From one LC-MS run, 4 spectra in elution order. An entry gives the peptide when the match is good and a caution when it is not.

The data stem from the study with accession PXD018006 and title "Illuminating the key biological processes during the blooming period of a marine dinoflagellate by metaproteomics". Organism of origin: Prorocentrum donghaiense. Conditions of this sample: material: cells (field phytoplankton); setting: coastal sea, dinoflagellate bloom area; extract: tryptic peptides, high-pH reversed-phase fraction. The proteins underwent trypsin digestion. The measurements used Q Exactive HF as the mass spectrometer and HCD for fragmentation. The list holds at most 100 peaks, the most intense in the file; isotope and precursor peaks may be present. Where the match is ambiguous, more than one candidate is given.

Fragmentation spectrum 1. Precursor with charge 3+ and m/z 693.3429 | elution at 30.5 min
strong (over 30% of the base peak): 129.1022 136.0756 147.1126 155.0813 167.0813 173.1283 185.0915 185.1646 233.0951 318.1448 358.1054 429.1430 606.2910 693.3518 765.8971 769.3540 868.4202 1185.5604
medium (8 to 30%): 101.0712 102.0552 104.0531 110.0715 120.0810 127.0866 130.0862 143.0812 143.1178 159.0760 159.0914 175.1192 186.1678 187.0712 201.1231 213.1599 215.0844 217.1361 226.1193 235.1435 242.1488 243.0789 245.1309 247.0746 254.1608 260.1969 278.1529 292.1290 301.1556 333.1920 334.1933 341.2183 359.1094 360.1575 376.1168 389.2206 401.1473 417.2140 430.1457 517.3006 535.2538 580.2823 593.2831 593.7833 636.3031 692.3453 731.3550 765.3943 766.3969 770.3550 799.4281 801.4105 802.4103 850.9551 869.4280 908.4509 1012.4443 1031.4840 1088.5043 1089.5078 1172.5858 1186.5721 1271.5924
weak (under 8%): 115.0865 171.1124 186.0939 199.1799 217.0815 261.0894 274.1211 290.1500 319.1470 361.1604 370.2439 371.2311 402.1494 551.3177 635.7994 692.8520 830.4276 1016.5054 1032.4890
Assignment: EMDAVPRPGHADFTYQIK picked at isotope +3, very high
Bond coverage: 7 of 17
Ion assignments: 101.07 -> imm Q; 102.06 -> a(1); 104.05 -> imm M; 110.07 -> imm H; 120.08 -> imm F; 129.10 -> y(1)-H2O; 130.09 -> y(1)-NH3; 136.08 -> imm Y; 147.11 -> y(1); 233.10 -> a(2); 243.08 -> b(2)-H2O; 260.20 -> y(2); 261.09 -> b(2); 358.11 -> b(3)-H2O; 359.11 -> b(3)-H2O isotope; 370.24 -> y(3)-H2O; 371.23 -> y(3)-NH3; 376.12 -> b(3); 429.14 -> b(4)-H2O; 430.15 -> b(4)-H2O isotope; 551.32 -> y(4); 765.39 -> y(13) 2+; 765.90 -> y(13) 2+ isotope; 766.40 -> y(13) 2+ 2nd isotope; 799.43 -> y(6)

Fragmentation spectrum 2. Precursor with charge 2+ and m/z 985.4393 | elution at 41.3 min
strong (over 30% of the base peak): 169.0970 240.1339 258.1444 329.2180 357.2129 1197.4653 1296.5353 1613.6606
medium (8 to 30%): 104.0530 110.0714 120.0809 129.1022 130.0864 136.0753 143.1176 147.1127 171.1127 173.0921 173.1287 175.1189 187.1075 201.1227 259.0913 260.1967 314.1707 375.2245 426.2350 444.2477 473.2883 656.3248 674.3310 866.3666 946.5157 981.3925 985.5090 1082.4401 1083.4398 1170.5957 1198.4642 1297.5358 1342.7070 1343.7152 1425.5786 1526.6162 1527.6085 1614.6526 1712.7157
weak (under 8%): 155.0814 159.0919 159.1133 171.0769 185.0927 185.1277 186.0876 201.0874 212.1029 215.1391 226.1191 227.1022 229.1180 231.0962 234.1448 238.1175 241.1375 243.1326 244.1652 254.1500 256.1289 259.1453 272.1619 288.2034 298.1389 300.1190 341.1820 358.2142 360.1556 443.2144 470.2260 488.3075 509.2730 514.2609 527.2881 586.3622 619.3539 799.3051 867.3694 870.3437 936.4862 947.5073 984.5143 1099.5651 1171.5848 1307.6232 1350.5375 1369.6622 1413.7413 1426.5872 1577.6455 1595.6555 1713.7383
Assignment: EEMNSAHAYSMVMLDLK picked at isotope +1, high
Bond coverage: 9 of 16
Ion assignments: 104.05 -> imm M; 110.07 -> imm H; 129.10 -> y(1)-H2O; 130.09 -> y(1)-NH3; 136.08 -> imm Y; 147.11 -> y(1); 231.10 -> a(2); 259.09 -> b(2); 260.20 -> y(2); 357.21 -> y(3)-H2O; 358.21 -> y(3)-H2O isotope; 375.22 -> y(3); 488.31 -> y(4); 619.35 -> y(5); 799.31 -> b(7); 870.34 -> b(8); 936.49 -> y(8); 1099.57 -> y(9); 1170.60 -> y(10); 1350.54 -> b(12); 1577.65 -> b(14)-NH3

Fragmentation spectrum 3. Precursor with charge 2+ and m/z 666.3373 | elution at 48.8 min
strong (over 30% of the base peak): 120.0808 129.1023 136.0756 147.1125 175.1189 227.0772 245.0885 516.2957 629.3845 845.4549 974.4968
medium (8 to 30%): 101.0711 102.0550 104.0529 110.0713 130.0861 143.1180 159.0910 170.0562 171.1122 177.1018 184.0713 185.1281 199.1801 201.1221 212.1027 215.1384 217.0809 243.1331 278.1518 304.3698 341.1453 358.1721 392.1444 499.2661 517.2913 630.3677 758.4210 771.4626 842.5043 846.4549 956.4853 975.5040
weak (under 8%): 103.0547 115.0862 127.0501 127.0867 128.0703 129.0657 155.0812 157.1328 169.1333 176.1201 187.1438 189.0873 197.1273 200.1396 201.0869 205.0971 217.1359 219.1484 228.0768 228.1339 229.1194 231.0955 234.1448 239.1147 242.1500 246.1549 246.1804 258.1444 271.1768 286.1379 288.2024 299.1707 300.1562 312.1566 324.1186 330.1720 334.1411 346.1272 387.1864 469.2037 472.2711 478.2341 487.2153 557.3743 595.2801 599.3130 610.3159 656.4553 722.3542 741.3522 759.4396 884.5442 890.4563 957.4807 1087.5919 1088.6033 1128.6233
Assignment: (+43.01)-GSGLESELPMLR, high
Bond coverage: 8 of 11
Ion assignments: 102.06 -> imm E; 104.05 -> imm M; 143.12 -> internal GL-CO; 170.06 -> b(2)-H2O; 171.11 -> internal GL; 175.12 -> y(1); 176.12 -> y(1) isotope; 189.09 -> internal ES-CO; 215.14 -> internal LE-CO; 217.08 -> internal ES; 227.08 -> b(3)-H2O; 243.13 -> internal LE; 245.09 -> b(3); 258.14 -> internal SGL; 271.18 -> y(2)-NH3; 288.20 -> y(2); 300.16 -> internal GLE; 346.13 -> internal ESE; 358.17 -> b(4); 387.19 -> internal SGLE; 469.20 -> b(5)-H2O; 487.22 -> b(5); 499.27 -> y(4)-NH3; 516.30 -> y(4); 629.38 -> y(5); 758.42 -> y(6); 845.45 -> y(7); 846.45 -> y(7) isotope; 956.49 -> y(8)-H2O; 957.48 -> y(8)-H2O isotope; 974.50 -> y(8); 975.50 -> y(8) isotope

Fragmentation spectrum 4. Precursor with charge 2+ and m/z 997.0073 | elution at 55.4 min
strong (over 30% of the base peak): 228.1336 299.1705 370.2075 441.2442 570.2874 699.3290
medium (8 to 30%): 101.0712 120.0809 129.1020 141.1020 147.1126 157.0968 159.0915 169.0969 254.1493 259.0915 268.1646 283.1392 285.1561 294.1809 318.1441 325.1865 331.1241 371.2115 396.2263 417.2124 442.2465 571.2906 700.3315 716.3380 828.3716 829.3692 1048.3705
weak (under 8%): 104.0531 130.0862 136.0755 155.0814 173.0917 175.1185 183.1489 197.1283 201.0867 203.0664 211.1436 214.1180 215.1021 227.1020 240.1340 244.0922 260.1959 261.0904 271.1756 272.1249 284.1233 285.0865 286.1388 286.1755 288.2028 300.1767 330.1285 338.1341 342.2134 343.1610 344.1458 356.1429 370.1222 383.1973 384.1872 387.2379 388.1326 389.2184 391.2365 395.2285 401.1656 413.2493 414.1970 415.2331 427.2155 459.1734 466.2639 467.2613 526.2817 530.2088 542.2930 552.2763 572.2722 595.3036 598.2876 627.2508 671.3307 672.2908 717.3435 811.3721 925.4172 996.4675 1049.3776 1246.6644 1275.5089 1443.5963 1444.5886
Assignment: ATIMEEAGKLEEALDMLK picked at isotope +1, low
Ion assignments: 104.05 -> imm M; 129.10 -> y(1)-H2O; 130.09 -> y(1)-NH3; 147.11 -> y(1); 155.08 -> b(2)-H2O; 173.09 -> b(2); 260.20 -> y(2); 268.16 -> b(3)-H2O; 286.18 -> b(3); 389.22 -> a(4); 391.24 -> y(3); 417.21 -> b(4); 1246.66 -> y(11)